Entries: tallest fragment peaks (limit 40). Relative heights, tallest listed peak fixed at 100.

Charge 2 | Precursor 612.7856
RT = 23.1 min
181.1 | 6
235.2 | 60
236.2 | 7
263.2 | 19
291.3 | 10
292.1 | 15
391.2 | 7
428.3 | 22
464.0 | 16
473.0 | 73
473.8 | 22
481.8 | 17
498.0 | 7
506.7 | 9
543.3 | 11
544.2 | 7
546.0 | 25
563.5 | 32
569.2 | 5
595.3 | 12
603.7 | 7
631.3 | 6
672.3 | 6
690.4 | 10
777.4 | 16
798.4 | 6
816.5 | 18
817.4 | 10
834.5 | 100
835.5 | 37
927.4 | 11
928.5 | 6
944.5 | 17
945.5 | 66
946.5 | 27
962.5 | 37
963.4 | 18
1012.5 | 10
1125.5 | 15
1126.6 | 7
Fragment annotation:
m/z 291.3: y3
m/z 428.3: y4
m/z 543.3: y5
m/z 690.4: y6
m/z 777.4: y7
m/z 834.5: y8
m/z 962.5: y9
m/z 481.8: y9++
m/z 1125.5: y10
m/z 563.5: y10++
m/z 263.2: b2
m/z 391.2: b3
m/z 672.3: y6-H2O
m/z 816.5: y8-H2O
m/z 944.5: y9-H2O
m/z 945.5: y9-NH3
m/z 235.2: a2
m/z 835.5: y8 isotope
m/z 946.5: y9-NH3 isotope
m/z 963.4: y9 isotope
m/z 1126.6: y10 isotope
Call: VYQGSFDHSGK, probability 0.99
Chemical formula: C54H77N15O18 | Precursor error: -0.4 ppm | Share of listed intensity explained: 68% | Backbone bonds with an ion: 8 of 10 | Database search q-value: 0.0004 | Neutral mass: 1223.557 Da | Residues whose order the peaks leave open: S9-K11

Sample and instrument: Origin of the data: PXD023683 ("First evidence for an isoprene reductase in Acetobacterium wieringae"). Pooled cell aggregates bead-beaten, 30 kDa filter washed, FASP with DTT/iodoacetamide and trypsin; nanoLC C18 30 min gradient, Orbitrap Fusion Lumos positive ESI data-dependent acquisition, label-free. Conditions of this sample: organism: enrichment culture (Acetobacterium wieringae and Comamonas sp.); material: cells; medium: H2/bicarbonate minimal medium; treatment: no isoprene; time: 10 days. Digestion enzyme: trypsin. For these measurements the instrument was Orbitrap Fusion Lumos and fragmentation was done by HCD. The fragment scans are low resolution (about ±0.5 m/z).